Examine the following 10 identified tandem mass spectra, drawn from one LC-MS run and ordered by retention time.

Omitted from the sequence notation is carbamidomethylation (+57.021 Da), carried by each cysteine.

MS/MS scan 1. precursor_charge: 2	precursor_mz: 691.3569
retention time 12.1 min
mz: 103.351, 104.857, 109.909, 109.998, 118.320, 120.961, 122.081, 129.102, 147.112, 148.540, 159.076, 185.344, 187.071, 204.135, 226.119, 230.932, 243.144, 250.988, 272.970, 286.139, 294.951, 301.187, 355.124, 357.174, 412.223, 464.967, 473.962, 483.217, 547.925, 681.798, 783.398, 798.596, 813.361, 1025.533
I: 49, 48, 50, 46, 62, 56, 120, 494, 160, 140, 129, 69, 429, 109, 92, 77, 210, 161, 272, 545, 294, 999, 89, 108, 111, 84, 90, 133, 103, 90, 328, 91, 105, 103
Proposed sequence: GEVANKPQQEPGK (prob. 0.99)
Modifications: none
Monoisotopic mass: 1380.6997 Da
Intensity explained: 65%
Peak annotations:
301.19: y3
286.14: b3
129.10: y1-H2O
187.07: b2
783.40: y7
243.14: int NK
147.11: y1
483.22: int PQQE
159.08: a2
412.22: y4-H2O
204.14: y2
357.17: b4
1025.53: y9
226.12: int PQ

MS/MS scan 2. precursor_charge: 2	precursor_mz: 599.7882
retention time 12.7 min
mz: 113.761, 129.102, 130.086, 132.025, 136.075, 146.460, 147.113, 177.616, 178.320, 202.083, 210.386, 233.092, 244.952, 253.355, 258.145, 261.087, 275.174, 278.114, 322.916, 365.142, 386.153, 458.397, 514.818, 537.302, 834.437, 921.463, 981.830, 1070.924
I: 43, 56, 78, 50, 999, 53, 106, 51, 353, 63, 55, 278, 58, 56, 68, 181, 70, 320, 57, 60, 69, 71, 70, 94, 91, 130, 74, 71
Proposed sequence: YNSSTNGSLQK (prob. 0.90)
Modifications: none
Monoisotopic mass: 1197.5626 Da
Intensity explained: 60%
Peak annotations:
136.08: Y immonium
278.11: b2
261.09: b2-NH3
921.46: y9
147.11: y1
834.44: y8
130.09: y1-NH3
275.17: y2
258.15: y2-NH3
202.08: int NS
365.14: b3
129.10: y1-H2O

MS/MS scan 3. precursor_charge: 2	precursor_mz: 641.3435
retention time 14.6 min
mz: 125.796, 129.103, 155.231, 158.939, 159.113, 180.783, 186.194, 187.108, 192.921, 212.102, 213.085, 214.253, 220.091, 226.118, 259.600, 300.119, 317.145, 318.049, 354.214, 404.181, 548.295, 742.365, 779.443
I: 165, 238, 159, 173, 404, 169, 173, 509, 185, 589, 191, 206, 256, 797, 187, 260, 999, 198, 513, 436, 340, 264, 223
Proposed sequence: VSPQKPLQSPNS (prob. 0.90)
Modifications: none
Monoisotopic mass: 1280.6725 Da
Intensity explained: 70%
Peak annotations:
317.15: y3
226.12: int PQ
212.10: int PN
354.21: int PQK
187.11: b2
404.18: y4
159.11: a2
548.30: y10²⁺
742.37: y7
300.12: y3-NH3
220.09: y2

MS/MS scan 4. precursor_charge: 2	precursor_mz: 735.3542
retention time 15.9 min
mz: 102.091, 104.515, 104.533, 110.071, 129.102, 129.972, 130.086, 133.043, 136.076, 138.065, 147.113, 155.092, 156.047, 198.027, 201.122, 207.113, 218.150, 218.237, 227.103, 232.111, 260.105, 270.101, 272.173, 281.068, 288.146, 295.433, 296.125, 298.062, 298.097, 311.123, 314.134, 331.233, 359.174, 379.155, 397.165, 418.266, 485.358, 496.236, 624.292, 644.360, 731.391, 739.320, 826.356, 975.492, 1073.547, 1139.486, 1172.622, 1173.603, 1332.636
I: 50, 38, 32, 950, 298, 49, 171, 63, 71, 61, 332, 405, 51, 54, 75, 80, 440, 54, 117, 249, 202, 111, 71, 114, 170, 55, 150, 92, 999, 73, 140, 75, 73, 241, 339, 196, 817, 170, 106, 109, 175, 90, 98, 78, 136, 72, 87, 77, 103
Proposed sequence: HCVVQDSPESLAK (prob. 0.99)
Modifications: only the fixed ones
Monoisotopic mass: 1468.6980 Da
Intensity explained: 72%
Peak annotations:
298.10: b2
110.07: H immonium
218.15: y2
397.17: b3
147.11: y1
129.10: y1-H2O
232.11: int CV-CO
379.16: b3-H2O
260.11: int CV
418.27: y4
731.39: y7
130.09: y1-NH3
496.24: b4
296.13: int SPE-H2O
314.13: int SPE
1073.55: y10
227.10: int PE
270.10: a2
644.36: y6
624.29: b5
1332.64: y12
826.36: b7
739.32: b6
1172.62: y11
201.12: y2-NH3
331.23: y3
359.17: int CVV
1139.49: b10
133.04: C(cam) immonium

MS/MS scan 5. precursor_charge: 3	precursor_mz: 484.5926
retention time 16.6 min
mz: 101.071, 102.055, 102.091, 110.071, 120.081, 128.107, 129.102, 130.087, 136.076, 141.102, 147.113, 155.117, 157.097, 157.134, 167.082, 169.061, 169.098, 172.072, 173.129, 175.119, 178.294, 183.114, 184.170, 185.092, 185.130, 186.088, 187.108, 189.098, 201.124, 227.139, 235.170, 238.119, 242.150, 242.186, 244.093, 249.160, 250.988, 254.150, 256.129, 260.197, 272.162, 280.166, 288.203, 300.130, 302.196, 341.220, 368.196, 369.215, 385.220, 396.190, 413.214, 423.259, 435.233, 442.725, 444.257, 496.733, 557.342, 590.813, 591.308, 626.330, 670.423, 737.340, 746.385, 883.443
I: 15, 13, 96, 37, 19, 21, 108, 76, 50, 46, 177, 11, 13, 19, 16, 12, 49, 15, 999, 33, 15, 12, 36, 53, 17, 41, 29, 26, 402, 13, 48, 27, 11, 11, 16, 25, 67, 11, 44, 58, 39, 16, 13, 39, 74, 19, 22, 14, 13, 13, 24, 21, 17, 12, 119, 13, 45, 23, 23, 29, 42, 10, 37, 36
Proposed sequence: SLAPSIHGHEYIK (prob. 0.99)
Modifications: none
Monoisotopic mass: 1450.7569 Da
Intensity explained: 71%
Peak annotations:
173.13: a2
201.12: b2
147.11: y1
129.10: y1-H2O
130.09: y1-NH3
260.20: y2
185.09: int PS
136.08: Y immonium
169.10: int AP
141.10: int AP-CO
256.13: int APS
272.16: b3
110.07: H immonium
746.39: y6
883.44: y7
626.33: y11²⁺
238.12: int APS-H2O
590.81: y10²⁺
423.26: y3
341.22: a4
157.13: int LA-CO
435.23: int PSIH
185.13: int LA
167.08: int PS-H2O
369.22: b4
102.06: E immonium
157.10: int PS-CO
183.11: b2-H2O
254.15: b3-H2O
242.19: y2-H2O
Probable second peptide in the scan: GGGQIIPTAR (2+, m/z 485.28): b3 172.07, y1 175.12, b4 300.13, b5 413.21, y4 444.26, y5 557.34, y6 670.42

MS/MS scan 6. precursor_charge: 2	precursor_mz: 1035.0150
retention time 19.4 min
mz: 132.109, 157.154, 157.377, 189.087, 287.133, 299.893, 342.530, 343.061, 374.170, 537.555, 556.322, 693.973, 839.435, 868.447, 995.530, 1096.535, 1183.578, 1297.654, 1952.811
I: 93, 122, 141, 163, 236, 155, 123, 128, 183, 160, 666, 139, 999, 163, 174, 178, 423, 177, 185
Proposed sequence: STGQSAQLLSQEPGEPQGVR (prob. 0.90)
Modifications: none
Monoisotopic mass: 2068.0185 Da
Intensity explained: 60%
Peak annotations:
839.44: y8
556.32: y5
1183.58: y11
374.17: b4
1096.54: y10
189.09: b2
868.45: b9-H2O

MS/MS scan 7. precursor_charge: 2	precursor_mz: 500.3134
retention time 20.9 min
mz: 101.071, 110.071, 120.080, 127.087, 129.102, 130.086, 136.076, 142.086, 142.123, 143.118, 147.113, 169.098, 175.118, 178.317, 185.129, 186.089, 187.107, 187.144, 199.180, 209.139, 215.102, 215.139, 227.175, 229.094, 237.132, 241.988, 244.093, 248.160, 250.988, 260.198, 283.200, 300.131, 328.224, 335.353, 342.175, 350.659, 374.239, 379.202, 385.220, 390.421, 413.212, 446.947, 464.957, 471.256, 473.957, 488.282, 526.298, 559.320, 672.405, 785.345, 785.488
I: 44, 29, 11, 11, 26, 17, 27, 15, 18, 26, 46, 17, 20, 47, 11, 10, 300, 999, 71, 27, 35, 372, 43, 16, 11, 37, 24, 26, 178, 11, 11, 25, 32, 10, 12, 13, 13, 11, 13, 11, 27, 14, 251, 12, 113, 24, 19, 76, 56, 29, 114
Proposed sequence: TILLANNIK (prob. 0.99)
Modifications: none
Monoisotopic mass: 998.6124 Da
Intensity explained: 59%
Peak annotations:
187.14: a2
215.14: b2
785.49: y7
559.32: y5
199.18: int IL-CO
672.41: y6
147.11: y1
227.18: int IL
328.22: b3
413.21: int LANN
129.10: y1-H2O
300.13: int ANN
488.28: y4
130.09: y1-NH3
229.09: int NN
374.24: y3
471.26: y4-NH3
342.18: int NNI
260.20: y2
185.13: int LA
186.09: int AN

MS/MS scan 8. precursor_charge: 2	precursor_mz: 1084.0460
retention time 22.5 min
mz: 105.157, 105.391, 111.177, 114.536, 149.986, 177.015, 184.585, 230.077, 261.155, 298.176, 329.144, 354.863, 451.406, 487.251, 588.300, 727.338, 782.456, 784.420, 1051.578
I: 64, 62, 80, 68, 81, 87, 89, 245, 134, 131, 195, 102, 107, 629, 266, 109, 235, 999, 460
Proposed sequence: DNVSETVNSAVPAVPVTPENK (prob. 0.90)
Modifications: none
Monoisotopic mass: 2166.0804 Da
Intensity explained: 74%
Peak annotations:
784.42: y7
487.25: y4
1051.58: y10
588.30: y5
230.08: b2
329.14: b3
261.16: y2
298.18: int PVT

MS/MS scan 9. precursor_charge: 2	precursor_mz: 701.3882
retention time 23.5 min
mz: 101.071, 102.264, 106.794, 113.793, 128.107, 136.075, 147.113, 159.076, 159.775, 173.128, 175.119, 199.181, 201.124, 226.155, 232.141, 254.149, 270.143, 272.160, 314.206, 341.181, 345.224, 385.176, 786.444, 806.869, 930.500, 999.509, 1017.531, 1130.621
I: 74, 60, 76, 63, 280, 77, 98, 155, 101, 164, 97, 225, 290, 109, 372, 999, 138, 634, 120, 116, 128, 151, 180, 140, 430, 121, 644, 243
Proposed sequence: ASILSGSAEQLLGR (prob. 0.99)
Modifications: none
Monoisotopic mass: 1400.7623 Da
Intensity explained: 72%
Peak annotations:
254.15: b3-H2O
1017.53: y10
272.16: b3
930.50: y9
232.14: y2
201.12: int SI
1130.62: y11
786.44: y7
173.13: int SI-CO
159.08: b2
345.22: y3
314.21: int SIL
175.12: y1
101.07: Q immonium

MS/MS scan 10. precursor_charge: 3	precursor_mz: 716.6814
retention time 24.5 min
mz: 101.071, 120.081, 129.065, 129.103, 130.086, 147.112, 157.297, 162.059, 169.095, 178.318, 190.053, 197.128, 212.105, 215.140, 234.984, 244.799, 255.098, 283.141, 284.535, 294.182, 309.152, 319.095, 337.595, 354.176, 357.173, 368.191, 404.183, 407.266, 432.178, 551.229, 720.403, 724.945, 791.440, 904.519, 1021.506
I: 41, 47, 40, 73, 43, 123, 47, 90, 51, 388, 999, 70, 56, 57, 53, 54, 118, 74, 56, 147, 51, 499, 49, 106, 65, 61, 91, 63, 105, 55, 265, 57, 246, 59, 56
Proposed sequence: [+42.0106]-M[+15.9949]ELGGPAAAGDTDIAGQQLFK (prob. 0.90)
Modifications: acetylation on the N-terminus and oxidation on M1
Monoisotopic mass: 2147.0205 Da
Intensity explained: 75%
Peak annotations:
190.05: b1
319.10: b2
720.40: y6
791.44: y7
294.18: y2
147.11: y1
255.10: b2-CH4SO
432.18: b3
404.18: a3
162.06: a1
283.14: int GGPA
129.10: y1-H2O
357.17: int ELGG
407.27: y3
368.19: int PAAAG
904.52: y8
212.11: int GGP
169.10: int PA
120.08: F immonium
130.09: y1-NH3
101.07: Q immonium
129.07: int AG

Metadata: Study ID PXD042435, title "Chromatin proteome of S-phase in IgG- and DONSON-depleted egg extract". Organism of origin: Xenopus laevis. The digesting enzyme was trypsin. The data come from Orbitrap Fusion Lumos.